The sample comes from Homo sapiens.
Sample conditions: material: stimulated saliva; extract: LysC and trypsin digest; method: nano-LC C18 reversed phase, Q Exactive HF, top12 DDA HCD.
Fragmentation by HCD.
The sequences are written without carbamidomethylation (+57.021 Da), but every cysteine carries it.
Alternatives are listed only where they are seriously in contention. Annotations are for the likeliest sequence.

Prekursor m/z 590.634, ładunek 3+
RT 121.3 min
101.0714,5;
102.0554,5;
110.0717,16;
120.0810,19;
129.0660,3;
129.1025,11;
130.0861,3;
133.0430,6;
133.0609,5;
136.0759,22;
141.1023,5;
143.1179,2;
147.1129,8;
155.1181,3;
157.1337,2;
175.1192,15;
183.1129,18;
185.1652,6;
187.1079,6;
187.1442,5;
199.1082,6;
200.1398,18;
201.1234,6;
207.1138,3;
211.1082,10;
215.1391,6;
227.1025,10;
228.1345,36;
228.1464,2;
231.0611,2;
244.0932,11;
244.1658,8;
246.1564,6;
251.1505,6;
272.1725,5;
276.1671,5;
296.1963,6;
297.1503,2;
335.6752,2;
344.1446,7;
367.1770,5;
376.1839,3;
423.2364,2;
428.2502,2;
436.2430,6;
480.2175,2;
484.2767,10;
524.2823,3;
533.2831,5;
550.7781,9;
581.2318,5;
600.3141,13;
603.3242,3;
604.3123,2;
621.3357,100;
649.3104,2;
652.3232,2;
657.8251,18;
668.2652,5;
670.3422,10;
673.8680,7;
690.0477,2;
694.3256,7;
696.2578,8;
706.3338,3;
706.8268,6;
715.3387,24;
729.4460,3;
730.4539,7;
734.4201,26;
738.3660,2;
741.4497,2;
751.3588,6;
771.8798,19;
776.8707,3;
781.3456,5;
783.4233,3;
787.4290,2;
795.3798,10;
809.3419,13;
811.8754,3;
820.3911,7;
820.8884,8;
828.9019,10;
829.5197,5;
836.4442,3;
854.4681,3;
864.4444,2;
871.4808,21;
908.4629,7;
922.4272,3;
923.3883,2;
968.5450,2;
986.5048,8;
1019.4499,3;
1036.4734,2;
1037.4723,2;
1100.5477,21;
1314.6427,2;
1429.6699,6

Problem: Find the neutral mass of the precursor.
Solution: 1768.880 Da. Working: subtract the proton mass 1.00728 from the m/z, then multiply by 3.

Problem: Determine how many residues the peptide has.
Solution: Length: 15 residues.

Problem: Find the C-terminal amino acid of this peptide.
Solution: R, arginine.

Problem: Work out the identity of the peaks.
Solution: y1 +R 175.1192, y2 +T 276.1671, y3 +F 423.2364, y4 +T 524.2823, y5 +P 621.3357, y6 +L 734.4201, y7 +H 871.4808, y7^2 436.2430, y8 +D 986.5048, y9 +N 1100.5477, y9^2 550.7781, y10^2 +V 600.3141, y11 +D 1314.6427, y11^2 657.8251, y12 +D 1429.6699, y12^2 715.3387, y13^2 +I 771.8798, y14^2 +N 828.9019, b2 +IN 228.1345, b6 670.3422, b9 +NDH 1036.4734, y5-H2O 603.3242, y5-NH3 604.3123, y11-NH3^2 649.3104, y12-H2O^2 706.3338, y12-NH3^2 706.8268, y14-NH3^2 820.3911, b2-NH3 211.1082, b9-NH3 1019.4499, a2 200.1398, int(PT) 199.1082, int(DD) 231.0611, int(HL) 251.1505, int(IDD) 344.1446, int(NDHL) 480.2175, imm H 110.0717, imm F 120.0810, y14-NH3^2 13C 820.8884, b9 13C 1037.4723

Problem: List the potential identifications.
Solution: INIDDVNDHLPTFTR
P(correct): 0.99

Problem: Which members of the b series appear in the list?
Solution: b2, b6 and b9.

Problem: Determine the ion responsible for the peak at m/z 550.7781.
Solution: m/z 550.7781: y9^2, the last 9 residues (NDHLPTFTR), charge 2+.

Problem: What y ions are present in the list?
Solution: y1, y2, y3, y4, y5, y6, y7, y8, y9, y10, y11, y12, y13 and y14.